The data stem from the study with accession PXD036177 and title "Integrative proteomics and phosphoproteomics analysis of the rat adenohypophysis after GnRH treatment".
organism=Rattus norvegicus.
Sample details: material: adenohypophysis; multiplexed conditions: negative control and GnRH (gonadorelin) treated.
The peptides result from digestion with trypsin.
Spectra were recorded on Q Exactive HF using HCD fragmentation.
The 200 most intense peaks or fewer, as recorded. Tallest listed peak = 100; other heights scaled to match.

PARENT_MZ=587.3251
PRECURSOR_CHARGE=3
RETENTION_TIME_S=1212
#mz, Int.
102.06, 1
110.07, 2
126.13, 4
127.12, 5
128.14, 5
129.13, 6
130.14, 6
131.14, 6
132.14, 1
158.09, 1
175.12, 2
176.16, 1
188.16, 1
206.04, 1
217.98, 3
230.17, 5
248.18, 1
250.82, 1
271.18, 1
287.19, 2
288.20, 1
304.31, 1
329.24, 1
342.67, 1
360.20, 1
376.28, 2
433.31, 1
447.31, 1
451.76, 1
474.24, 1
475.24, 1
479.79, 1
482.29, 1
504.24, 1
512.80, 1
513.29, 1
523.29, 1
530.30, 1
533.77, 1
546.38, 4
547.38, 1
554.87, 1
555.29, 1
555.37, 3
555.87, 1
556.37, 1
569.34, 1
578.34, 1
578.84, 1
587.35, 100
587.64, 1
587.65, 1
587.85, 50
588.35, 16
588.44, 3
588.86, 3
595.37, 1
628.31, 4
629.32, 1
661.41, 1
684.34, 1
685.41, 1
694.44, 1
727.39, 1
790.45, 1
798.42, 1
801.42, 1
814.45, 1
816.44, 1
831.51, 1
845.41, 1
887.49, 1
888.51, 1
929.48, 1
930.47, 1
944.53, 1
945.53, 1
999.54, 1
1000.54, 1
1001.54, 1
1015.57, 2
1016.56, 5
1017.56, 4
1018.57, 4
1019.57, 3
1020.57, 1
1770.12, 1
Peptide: [TMT6plex]-NC[Carbamidomethyl]PTVQHVLVAHR (99%)
PTMs: a TMT 6/10/11-plex tag on the N-terminus and carbamidomethylation on C2
Molecular formula: C73[13C]4H127N24[15N]O20S
Monoisotopic mass: 1758.9514 Da
Intensity explained: 17%
Backbone bonds with an ion: 7 of 12
Neutral mass: 1758.953 Da
Annotated peaks:
| m/z | ion |
|---|---|
| 129.13 | tag reporter |
| 130.14 | tag reporter |
| 131.14 | tag reporter |
| 128.14 | tag reporter |
| 127.12 | tag reporter |
| 230.17 | whole tag |
| 126.13 | tag reporter |
| 175.12 | y1 |
| 110.07 | imm. H |
| 595.37 | y5 |
| 929.48 | b6 |
| 578.34 | y5-NH3 |
| 694.44 | y6 |
| 801.42 | b5 |
| 504.24 | b2 |
| 158.09 | y1-NH3 |
| 482.29 | y4 |
| 831.51 | y7 |
| 132.14 | tag reporter iso1 |
| 684.34 | b4-H2O |
| 533.77 | b7^2 |
Likely also present: [TMT6plex]-GPEDVAK[TMT6plex] [z=2] - y1 376.28, y2 447.31, b3 513.29, y3 546.38, b4 628.31, y4 661.41, b5 727.39, y5 790.45, b6 798.42